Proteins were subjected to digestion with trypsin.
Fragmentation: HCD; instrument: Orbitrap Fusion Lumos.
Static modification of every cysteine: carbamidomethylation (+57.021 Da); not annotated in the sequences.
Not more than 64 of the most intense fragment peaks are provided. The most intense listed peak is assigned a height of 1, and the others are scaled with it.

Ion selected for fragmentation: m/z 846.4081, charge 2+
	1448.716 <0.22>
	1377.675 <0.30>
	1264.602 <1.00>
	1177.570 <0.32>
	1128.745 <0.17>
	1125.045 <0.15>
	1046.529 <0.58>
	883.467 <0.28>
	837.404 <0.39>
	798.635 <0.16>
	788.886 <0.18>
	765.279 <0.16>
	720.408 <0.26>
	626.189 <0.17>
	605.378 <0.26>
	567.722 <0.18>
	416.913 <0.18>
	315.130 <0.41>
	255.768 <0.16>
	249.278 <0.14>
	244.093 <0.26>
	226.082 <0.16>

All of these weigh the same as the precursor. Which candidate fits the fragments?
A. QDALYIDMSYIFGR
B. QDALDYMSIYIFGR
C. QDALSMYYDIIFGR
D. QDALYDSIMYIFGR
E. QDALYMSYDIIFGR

Select C (QDALSMYYDIIFGR). Matching b and y ions: 5 for A, 5 for B, 10 for C, 5 for D and 8 for E.

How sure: confident
Peaks accounted for: 226.082 [b2-18], 244.093 [b2], 315.130 [b3], 605.378 [y5], 720.408 [y6], 837.404 [parent-18^2], 883.467 [y7], 1046.529 [y8], 1177.570 [y9], 1264.602 [y10], 1377.675 [y11], 1448.716 [y12]